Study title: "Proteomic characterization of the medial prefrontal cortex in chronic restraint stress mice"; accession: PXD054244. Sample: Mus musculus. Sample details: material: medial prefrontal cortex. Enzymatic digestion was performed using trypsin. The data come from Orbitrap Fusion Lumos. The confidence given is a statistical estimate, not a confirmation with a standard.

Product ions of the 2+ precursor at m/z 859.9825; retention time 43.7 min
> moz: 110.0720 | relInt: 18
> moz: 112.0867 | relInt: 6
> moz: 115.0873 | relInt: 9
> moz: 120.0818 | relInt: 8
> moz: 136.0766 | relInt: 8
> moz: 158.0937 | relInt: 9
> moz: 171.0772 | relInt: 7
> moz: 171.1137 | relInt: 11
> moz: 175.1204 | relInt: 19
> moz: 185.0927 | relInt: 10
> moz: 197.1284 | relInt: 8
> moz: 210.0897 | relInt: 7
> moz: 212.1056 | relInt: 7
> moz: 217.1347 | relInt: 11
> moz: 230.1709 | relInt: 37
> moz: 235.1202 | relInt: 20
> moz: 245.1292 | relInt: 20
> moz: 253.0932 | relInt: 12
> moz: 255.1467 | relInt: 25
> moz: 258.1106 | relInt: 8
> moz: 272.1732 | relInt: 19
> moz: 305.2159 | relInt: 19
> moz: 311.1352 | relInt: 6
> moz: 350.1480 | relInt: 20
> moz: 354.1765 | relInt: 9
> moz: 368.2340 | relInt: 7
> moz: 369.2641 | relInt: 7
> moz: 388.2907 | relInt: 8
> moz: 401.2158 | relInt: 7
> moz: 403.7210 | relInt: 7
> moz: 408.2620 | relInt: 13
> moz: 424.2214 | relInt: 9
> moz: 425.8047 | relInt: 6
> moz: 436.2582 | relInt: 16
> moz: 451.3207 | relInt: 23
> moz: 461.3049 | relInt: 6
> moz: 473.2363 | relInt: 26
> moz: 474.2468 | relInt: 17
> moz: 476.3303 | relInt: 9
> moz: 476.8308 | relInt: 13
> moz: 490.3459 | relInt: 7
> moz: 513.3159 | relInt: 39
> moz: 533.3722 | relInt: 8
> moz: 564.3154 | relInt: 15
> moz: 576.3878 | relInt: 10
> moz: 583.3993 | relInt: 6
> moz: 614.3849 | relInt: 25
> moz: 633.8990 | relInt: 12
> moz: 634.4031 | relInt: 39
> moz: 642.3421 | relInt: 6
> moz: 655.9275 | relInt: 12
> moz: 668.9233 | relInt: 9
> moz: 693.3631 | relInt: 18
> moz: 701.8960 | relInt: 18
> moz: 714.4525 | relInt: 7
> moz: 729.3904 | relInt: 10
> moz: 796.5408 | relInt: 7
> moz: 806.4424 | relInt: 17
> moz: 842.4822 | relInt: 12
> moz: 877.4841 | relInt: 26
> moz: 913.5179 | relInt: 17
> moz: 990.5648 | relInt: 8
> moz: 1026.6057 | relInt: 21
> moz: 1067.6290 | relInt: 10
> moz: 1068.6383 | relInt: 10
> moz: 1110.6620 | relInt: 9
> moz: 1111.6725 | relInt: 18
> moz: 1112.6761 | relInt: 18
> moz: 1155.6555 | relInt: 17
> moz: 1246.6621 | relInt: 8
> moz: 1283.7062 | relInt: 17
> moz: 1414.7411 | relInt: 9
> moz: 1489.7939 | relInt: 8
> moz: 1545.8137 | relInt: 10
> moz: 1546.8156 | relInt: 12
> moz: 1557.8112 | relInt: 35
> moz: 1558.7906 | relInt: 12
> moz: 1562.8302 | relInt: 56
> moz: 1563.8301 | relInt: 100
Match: (tmtpro)-MQELALSEGALPR (prob. 99%)
Elemental formula: C68[13C]7H128N18[15N]2O23S
Bond coverage: 9 of 12
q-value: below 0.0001
From protein: DnaJ heat shock protein family (Hsp40) member C13 (Dnajc13, D4AFX7)
Position in protein: 600-612
Residues whose order the peaks leave open: S7-E8, G9-L11
Peak assignments:
112.0867 → immonium R-NH3
158.0937 → y1-NH3
175.1204 → y1
255.1467 → y2-NH3
258.1106 → internal-EGA
272.1732 → y2
305.2159 → tag ion
368.2340 → y3-NH3
408.2620 → a1
436.2582 → b1
513.3159 → y5
564.3154 → b2
642.3421 → y12²⁺
693.3631 → b3
729.3904 → y7
806.4424 → b4
842.4822 → y8
877.4841 → b5
913.5179 → y9
990.5648 → b6
1026.6057 → y10
1155.6555 → y11
1246.6621 → b9-NH3
1283.7062 → y12